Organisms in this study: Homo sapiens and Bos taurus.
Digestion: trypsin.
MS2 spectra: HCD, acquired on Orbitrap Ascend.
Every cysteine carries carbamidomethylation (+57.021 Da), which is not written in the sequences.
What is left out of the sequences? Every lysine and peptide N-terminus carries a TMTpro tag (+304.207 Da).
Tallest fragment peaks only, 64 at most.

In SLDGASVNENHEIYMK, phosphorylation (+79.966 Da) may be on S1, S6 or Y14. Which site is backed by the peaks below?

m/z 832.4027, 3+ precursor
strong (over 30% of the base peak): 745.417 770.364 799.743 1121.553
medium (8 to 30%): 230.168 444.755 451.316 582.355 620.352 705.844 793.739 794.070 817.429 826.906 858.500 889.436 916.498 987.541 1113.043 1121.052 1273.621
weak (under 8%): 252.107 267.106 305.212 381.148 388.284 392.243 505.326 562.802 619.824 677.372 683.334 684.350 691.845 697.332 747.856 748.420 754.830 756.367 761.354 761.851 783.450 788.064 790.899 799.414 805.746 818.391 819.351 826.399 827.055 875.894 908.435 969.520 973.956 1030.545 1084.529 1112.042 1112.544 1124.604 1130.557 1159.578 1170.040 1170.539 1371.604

SLDGAS[Phospho]VNENHEIYMK, with S6 as the site. b1 at 392.243, b3 at 620.352 and b4 at 677.372 will fit S6 but will not fit S1. y3 at 745.417, y4 at 858.500 and y5 at 987.541 will fit S6 but will not fit Y14.

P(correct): 99%
Labelled peaks:
- 252.107: internal-NH
- 267.106: internal-HE
- 305.212: intact tag
- 381.148: internal-ENH
- 392.243: b1
- 451.316: y1
- 505.326: b2
- 562.802: y6++
- 582.355: y2
- 619.824: y7++
- 620.352: b3
- 677.372: b4
- 684.350: y8++
- 705.844: b11-H3PO4++
- 745.417: y3
- 754.830: b11++
- 770.364: b12-H3PO4++
- 790.899: y10++
- 799.743: prec-H3PO4+++
- 817.429: b6-H3PO4
- 819.351: b12++
- 826.399: prec-H2O+++
- 826.906: b13-H3PO4++
- 858.500: y4
- 875.894: b13++
- 889.436: y13-H3PO4++
- 908.435: b14-H3PO4++
- 916.498: b7-H3PO4
- 973.956: b15-H3PO4++
- 987.541: y5
- 1030.545: b8-H3PO4
- 1124.604: y6
- 1159.578: b9-H3PO4
- 1273.621: b10-H3PO4
- 1371.604: b10